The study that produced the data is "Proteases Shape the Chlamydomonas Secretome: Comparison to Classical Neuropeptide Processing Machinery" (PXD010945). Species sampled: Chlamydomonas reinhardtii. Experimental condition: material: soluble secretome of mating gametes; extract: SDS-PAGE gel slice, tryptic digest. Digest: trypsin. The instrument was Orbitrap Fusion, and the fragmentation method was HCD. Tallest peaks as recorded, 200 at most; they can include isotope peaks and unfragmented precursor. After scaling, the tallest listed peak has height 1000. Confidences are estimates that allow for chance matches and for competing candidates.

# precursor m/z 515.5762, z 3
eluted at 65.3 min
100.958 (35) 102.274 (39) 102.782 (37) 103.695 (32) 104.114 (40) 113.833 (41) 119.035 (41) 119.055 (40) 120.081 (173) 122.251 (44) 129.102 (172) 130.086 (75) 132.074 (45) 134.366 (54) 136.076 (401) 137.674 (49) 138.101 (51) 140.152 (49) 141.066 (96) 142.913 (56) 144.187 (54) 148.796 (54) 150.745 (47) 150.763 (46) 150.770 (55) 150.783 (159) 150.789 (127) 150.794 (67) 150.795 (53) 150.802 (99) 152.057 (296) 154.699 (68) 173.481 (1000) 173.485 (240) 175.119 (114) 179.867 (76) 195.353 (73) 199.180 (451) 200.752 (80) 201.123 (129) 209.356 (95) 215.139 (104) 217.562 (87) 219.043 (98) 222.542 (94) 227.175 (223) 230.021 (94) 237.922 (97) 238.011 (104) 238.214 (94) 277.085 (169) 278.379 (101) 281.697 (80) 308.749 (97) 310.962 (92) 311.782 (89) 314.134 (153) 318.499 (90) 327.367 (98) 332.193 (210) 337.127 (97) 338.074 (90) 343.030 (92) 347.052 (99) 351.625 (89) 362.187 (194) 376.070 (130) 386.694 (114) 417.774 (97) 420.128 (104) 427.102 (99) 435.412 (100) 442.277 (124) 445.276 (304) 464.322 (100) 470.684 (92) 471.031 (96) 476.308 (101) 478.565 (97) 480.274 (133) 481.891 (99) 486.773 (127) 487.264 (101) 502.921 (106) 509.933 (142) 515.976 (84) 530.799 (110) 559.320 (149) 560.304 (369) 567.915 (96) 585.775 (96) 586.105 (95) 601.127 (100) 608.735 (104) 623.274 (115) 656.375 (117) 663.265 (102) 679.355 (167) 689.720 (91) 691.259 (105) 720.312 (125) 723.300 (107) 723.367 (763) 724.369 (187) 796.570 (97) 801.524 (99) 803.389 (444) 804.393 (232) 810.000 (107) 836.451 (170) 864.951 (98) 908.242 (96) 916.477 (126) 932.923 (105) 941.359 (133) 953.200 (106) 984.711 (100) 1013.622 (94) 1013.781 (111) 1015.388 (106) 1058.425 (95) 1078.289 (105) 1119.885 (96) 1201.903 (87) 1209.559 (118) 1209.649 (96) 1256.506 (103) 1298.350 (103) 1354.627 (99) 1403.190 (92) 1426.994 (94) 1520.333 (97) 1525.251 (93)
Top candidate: TTEM(ox)ETIYDLGQK
Chance of being right: 90%
Modifications: oxidation on M4
Calculated mass: 1543.7076 Da
Precursor error: -0.5 ppm
Matched intensity: 19%
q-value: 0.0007
Organism: Chlamydomonas reinhardtii
Order not shown by the fragments: T2-T6, G11-K13
Ion assignments: 129.102 is y1-18, 130.086 is y1-17, 136.076 is imm(Y), 314.134 is b3-18, 332.193 is y3, 362.187 is y6^2+, 445.276 is y4, 481.891 is y12^3+, 560.304 is y5, 691.259 is b6-18, 723.367 is y6, 724.369 is y6 13C, 836.451 is y7